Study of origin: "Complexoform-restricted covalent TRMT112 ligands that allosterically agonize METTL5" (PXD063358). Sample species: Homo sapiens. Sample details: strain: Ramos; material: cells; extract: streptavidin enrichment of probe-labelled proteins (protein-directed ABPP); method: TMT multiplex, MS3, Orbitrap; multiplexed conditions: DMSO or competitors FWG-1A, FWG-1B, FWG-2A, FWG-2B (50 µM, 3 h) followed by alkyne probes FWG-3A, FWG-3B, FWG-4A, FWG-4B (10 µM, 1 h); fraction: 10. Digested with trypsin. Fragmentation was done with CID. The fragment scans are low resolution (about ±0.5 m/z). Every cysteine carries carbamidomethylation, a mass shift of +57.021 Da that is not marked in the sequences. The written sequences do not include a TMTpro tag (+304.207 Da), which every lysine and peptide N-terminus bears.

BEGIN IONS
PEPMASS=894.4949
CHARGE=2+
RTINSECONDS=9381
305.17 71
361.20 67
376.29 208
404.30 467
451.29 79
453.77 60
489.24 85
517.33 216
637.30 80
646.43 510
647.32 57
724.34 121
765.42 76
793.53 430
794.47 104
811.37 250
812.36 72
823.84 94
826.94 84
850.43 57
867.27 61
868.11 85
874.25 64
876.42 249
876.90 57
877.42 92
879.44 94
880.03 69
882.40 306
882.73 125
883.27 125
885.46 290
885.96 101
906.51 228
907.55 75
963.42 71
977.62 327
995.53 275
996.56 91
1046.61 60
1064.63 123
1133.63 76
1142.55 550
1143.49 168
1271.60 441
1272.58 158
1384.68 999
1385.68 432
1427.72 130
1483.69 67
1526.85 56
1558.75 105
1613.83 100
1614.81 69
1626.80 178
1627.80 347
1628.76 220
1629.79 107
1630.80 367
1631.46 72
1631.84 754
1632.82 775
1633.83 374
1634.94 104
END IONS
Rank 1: VLEFLASSFEVSR
P(correct): 0.99
Formula: C76[13C]7H131N17[15N]2O24
Error: -2.1 ppm
Intensity explained: 60%
Backbone bonds with an ion: 11 of 12
From protein: Periodic tryptophan protein 2 homolog (PWP2, Q15269)
Taxon: Homo sapiens
Neutral mass: 1786.975 Da
Order taken from the database: F9-E10
Ions assigned:
y3	361.20
y5	637.30
y6	724.34
y7	811.37
y8	882.40
y9	995.53
y10	1142.55
y11	1271.60
y12	1384.68
b1	404.30
b2	517.33
b3	646.43
b4	793.53
b5	906.51
b6	977.62
b7	1064.63
b10	1427.72
b11	1526.85
b12	1613.83
b7-H2O	1046.61
b8-H2O	1133.63
a1	376.29
a4	765.42
a2 or y9-H2O^2	489.24
prec-H2O^2	885.46
b3+i	647.32
b4+i	794.47
y7+i	812.36
b5+i	907.55
y9+i	996.56
y10+i	1143.49
y11+i	1272.58
y12+i	1385.68
b12+i	1614.81